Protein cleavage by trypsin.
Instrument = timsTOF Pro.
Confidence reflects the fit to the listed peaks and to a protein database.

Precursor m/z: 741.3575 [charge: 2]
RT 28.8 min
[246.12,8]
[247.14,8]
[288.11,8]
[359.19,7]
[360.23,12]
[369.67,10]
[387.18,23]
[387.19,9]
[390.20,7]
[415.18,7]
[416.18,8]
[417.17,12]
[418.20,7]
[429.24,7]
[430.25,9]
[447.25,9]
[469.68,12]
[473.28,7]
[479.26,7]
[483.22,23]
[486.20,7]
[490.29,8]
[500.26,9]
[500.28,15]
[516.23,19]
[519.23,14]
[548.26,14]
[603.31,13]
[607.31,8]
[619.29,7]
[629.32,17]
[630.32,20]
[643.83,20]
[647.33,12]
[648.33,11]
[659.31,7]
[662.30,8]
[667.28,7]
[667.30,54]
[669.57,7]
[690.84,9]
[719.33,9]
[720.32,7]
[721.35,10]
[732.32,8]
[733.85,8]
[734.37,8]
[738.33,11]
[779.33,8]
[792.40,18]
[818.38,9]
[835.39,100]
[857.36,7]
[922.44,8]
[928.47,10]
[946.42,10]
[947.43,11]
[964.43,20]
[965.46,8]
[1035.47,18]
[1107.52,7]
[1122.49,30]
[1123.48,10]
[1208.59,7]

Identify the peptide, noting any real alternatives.
VFISAEPAPSPETH
How sure: confident, 99%
Lower-ranked matches: none in contention

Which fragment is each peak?
483.22 y4; 667.30 y6; 738.33 y7; 369.67 y7^2+; 835.39 y8; 418.20 y8^2+; 964.43 y9; 1035.47 y10; 1122.49 y11; 247.14 b2; 360.23 b3; 447.25 b4; 647.33 b6; 720.32 y7-H2O; 946.42 y9-H2O; 429.24 b4-H2O; 500.28 b5-H2O; 629.32 b6-H2O; 415.18 internal SPET; 947.43 y9-H2O iso1

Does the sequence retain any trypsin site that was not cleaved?
None were missed.

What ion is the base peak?
Peak at m/z 835.39, assigned y8: the last 8 residues (PAPSPETH), charge 1+.

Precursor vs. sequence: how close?
The theoretical value, m/z 741.3672, yields a relative error of -13.1 ppm.

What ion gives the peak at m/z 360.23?
The ion b3 accounts for m/z 360.23: the first 3 residues (VFI), charge 1+.